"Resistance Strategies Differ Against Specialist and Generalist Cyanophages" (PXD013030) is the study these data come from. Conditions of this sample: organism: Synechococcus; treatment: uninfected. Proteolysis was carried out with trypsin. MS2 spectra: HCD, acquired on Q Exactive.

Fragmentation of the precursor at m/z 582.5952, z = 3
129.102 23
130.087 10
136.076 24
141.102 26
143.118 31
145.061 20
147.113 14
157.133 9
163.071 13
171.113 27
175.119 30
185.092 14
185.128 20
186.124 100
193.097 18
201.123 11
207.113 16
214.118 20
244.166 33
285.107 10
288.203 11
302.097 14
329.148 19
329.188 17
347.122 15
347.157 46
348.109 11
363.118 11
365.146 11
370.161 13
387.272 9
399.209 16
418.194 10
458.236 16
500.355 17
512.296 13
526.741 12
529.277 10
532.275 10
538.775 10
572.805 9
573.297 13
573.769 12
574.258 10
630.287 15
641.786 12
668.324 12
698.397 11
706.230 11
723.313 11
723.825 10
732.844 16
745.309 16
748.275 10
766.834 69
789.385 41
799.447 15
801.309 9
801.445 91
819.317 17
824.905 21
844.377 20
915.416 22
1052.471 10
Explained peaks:
* 136.08 = Imm-Y
* 175.12 = y1
* 186.12 = a2
* 214.12 = b2
* 302.10 = int GDE
* 458.24 = y4
* 526.74 = y10^2
* 630.29 = y6
* 641.79 = y12^2
* 723.31 = y13^2
* 745.31 = y7
* 766.83 = y14^2
* 844.38 = y8
* 915.42 = y9
* 1052.47 = y10
First choice: [Carbamidomethyl]-GVSYTEHAVDGDEPGR
Confidence: 0.65
Measured neutral mass: 1744.764 Da